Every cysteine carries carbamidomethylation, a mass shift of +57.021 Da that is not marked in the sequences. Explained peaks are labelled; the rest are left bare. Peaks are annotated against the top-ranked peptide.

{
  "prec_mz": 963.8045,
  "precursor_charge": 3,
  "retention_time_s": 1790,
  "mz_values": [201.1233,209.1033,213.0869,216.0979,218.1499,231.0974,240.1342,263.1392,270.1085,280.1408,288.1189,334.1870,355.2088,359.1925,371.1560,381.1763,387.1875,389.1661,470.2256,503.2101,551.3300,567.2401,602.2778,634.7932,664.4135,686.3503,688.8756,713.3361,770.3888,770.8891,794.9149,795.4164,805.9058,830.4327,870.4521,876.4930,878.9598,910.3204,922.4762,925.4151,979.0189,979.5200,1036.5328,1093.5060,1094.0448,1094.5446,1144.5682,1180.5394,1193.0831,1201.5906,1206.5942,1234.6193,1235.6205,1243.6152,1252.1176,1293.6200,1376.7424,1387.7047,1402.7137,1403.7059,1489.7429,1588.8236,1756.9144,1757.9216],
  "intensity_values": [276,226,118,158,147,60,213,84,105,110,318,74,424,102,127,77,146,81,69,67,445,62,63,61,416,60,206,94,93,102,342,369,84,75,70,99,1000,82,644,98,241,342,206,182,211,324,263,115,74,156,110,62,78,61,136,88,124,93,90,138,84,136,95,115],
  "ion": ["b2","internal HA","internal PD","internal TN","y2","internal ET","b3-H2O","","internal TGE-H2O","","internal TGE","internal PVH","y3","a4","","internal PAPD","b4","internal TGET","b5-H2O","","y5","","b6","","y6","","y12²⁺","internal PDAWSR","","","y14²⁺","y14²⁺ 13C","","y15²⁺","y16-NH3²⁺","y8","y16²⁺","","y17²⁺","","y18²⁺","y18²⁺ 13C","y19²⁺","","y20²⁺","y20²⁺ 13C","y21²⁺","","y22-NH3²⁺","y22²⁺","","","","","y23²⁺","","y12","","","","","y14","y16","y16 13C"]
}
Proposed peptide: VTGETNTDDLSPAPDAWSRPDIPVHAK
Assignment confidence: 99%
Molecular formula: C125H193N35O44; Monoisotopic mass: 2888.3941 Da; Precursor mass error: -0.8 ppm; Backbone bonds with an ion: 17 of 26; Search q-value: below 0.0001; From protein: Aconitate hydratase B (acnB, B6EL27); Order not fixed by the main ion series: V1-T2, G3-E4, P14-D15, A16-R19, P20-D21, P23-V24, A26-K27

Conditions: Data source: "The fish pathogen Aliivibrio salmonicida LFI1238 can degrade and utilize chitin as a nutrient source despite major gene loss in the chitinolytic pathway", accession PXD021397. In terms of species, the sample is from Aliivibrio salmonicida LFI1238. Sample details: strain: LFI1238; medium: minimal medium with 1% beta-chitin as sole carbon source; time: mid-exponential phase. The protease used was trypsin. Instrument used: Q Exactive. Fragmentation used: HCD.